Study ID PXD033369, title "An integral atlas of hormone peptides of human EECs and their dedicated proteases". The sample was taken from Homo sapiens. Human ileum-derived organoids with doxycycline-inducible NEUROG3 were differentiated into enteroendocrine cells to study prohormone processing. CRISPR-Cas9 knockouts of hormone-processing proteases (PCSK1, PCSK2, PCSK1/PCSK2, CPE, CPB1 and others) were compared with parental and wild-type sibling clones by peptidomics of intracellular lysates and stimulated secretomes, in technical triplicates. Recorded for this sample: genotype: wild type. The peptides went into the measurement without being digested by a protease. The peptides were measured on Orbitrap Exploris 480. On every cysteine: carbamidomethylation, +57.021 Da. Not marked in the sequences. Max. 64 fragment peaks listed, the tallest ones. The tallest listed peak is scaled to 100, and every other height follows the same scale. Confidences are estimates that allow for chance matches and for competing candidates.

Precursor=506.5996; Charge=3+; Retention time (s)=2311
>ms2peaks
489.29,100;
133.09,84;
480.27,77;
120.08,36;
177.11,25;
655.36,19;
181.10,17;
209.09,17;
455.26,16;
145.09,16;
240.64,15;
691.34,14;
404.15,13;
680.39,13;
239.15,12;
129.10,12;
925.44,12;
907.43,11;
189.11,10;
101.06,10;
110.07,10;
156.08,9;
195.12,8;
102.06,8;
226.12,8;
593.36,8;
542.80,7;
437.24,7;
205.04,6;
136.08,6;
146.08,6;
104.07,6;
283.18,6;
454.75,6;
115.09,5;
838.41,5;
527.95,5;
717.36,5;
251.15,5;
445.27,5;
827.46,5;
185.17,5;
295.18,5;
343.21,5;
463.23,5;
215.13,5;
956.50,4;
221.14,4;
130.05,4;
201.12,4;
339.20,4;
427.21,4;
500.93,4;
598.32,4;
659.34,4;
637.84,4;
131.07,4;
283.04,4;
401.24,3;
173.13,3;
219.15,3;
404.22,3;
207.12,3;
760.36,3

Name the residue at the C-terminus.
Histidine (H)

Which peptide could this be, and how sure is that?
[-17.0265]-QPPQKEFSIPRAH (almost certain)

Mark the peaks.
480.27 -> y4, 120.08 -> F immonium, 655.36 -> y11^2, 181.10 -> a2, 209.09 -> b2, 240.64 -> y4^2, 691.34 -> b6, 680.39 -> y6, 925.44 -> b8, 907.43 -> b8-18, 110.07 -> H immonium, 156.08 -> y1, 102.06 -> E immonium, 593.36 -> y5, 542.80 -> y9^2, 437.24 -> y11^3, 838.41 -> b7, 717.36 -> int(PQKEFS), 827.46 -> y7, 956.50 -> y8, 500.93 -> precursor-17^3, 598.32 -> y10-17^2, 637.84 -> b11-17^2